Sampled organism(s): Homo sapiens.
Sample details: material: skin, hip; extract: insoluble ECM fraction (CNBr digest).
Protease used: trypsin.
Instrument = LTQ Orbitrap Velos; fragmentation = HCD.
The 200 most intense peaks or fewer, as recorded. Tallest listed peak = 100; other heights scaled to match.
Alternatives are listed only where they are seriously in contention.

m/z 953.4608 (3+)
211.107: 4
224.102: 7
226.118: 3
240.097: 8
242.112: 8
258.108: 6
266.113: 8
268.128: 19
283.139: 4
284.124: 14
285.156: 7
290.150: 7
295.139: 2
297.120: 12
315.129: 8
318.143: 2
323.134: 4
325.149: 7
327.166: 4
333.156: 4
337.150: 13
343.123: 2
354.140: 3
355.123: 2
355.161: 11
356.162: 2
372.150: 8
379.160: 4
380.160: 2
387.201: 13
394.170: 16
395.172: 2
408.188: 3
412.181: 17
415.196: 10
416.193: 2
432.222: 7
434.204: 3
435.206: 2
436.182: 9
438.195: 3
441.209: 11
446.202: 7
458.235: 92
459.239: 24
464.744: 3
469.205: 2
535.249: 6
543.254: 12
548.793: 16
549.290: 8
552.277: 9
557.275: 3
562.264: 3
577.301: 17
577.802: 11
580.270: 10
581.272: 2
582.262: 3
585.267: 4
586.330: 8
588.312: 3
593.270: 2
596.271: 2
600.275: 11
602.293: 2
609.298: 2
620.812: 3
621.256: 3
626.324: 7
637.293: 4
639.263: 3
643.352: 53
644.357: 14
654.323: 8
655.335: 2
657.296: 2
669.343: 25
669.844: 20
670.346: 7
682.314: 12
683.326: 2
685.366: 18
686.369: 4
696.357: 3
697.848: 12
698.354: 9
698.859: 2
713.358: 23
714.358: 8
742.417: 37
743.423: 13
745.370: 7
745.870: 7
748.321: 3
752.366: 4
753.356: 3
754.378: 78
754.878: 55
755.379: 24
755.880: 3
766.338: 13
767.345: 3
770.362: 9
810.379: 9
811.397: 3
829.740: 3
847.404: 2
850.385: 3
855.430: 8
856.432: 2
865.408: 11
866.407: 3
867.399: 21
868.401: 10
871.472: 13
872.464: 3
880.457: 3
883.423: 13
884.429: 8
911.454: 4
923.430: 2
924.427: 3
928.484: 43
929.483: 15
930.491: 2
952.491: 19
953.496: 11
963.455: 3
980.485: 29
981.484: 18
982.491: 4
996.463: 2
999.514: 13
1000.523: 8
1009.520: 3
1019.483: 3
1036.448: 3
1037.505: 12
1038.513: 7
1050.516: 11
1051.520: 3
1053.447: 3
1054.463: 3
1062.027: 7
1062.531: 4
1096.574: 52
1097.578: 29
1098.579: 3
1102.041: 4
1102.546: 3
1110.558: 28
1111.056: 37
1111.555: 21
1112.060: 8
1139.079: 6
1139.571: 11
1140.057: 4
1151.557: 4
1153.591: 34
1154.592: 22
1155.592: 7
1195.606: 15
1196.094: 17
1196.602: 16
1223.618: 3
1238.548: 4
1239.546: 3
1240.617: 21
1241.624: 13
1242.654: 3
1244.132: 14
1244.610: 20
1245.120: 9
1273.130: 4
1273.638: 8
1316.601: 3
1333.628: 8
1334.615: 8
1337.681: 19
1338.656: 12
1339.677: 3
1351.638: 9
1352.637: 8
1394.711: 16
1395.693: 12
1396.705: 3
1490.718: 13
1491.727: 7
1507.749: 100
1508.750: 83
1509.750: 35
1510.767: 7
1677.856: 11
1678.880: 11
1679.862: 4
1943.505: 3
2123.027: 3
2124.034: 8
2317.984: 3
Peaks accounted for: 1507.749 -> y16 | 458.235 -> y4 | 1508.750 -> y16 iso1 | 754.378 -> y16^2 | 754.878 -> y16^2 iso1 | 643.352 -> y6 | 1096.574 -> y11 | 928.484 -> y9 | 1111.056 -> y23^2 iso1 | 742.417 -> y7 | 1509.750 -> y16 iso2 | 1153.591 -> y12 | 1097.578 -> y11 iso1 | 1110.558 -> y23^2 | 669.343 -> y14^2 | 459.239 -> y4 iso1 | 755.379 -> y16^2 iso2 | 1154.592 -> y12 iso1 | 1111.555 -> y23^2 iso2 | 1240.617 -> y13 | 669.844 -> y14^2 iso1 | 1337.681 -> y14 | 268.128 -> internal GPP[Oxidation] | 577.301 -> y12^2 | 412.181 -> internal EQGP | 548.793 -> y11^2 | 1394.711 -> y15 | 929.483 -> y9 iso1 | 1195.606 -> y25^2 | 1244.132 -> y26^2 | 284.124 -> internal PGE | 644.357 -> y6 iso1 | 871.472 -> y8 | 999.514 -> y10 | 743.423 -> y7 iso1 | 1241.624 -> y13 iso1 | 1490.718 -> y16-NH3 | 297.120 -> b3-H2O | 543.254 -> internal PP[Oxidation]GFQ | 697.848 -> y15^2 | 1677.856 -> y18 | 441.209 -> y4-NH3 | 355.161 -> internal P[Oxidation]GPS | 600.275 -> internal PP[Oxidation]GFQG | 1139.571 -> y24^2 iso1 | 577.802 -> y12^2 iso1 | 415.196 -> internal PP[Oxidation]GF | 1351.638 -> b14 | 698.354 -> y15^2 iso1 | 1112.060 -> y23^2 iso3 | 372.150 -> b4 | 1334.615 -> b14-NH3 | 266.113 -> internal PGE-H2O | 1000.523 -> y10 iso1 | 315.129 -> b3 | 240.097 -> internal EQ-H2O | 1333.628 -> b14-H2O | 586.330 -> y5 | 242.112 -> internal GPS | 549.290 -> y11^2 iso1 | 1352.637 -> b14 iso1 | 745.870 -> y16-NH3^2 | 446.202 -> internal P[Oxidation]GFQ | 285.156 -> y5-NH3^2 | 224.102 -> internal GPS-H2O | 1155.592 -> y12 iso2 | 745.370 -> y16-H2O^2 | 325.149 -> internal GPP[Oxidation]G | 1062.027 -> y22^2 | 626.324 -> y6-NH3 | 670.346 -> y14^2 iso2 | 1491.727 -> y16-NH3 iso1 | 258.108 -> internal EQ | 1139.079 -> y24^2 | 535.249 -> internal PP[Oxidation]GPP[Oxidation]G | 333.156 -> internal GFQ | 1062.531 -> y22^2 iso1 | 585.267 -> internal P[Oxidation]GPP[Oxidation]GF | 211.107 -> internal PP[Oxidation] | 1102.041 -> y23-NH3^2 | 283.139 -> internal QGP | 1238.548 -> b13 | 911.454 -> y9-NH3 | 226.118 -> internal GPA | 621.256 -> b7-H2O | 1036.448 -> b11-NH3 | 1098.579 -> y11 iso2 | 1102.546 -> y23-NH3^2 iso1 | 755.880 -> y16^2 iso3 | 464.744 -> y9^2 | 1223.618 -> y13-NH3 | 2123.027 -> y22 | 354.140 -> b4-H2O | 620.812 -> y13^2 | 1239.546 -> b13 iso1 | 639.263 -> b7 | 1053.447 -> b11 | 582.262 -> b6 | 438.195 -> internal P[Oxidation]GPP[Oxidation]G | 698.859 -> y15^2 iso2 | 318.143 -> internal P[Oxidation]GF | 355.123 -> b4-NH3 | 356.162 -> internal P[Oxidation]GPS iso1 | 469.205 -> b5 | 930.491 -> y9 iso2
Match: GEQGPP[Oxidation]GPP[Oxidation]GFQGLP[Oxidation]GPSGPAGEVGKPGER (confidence 0.70)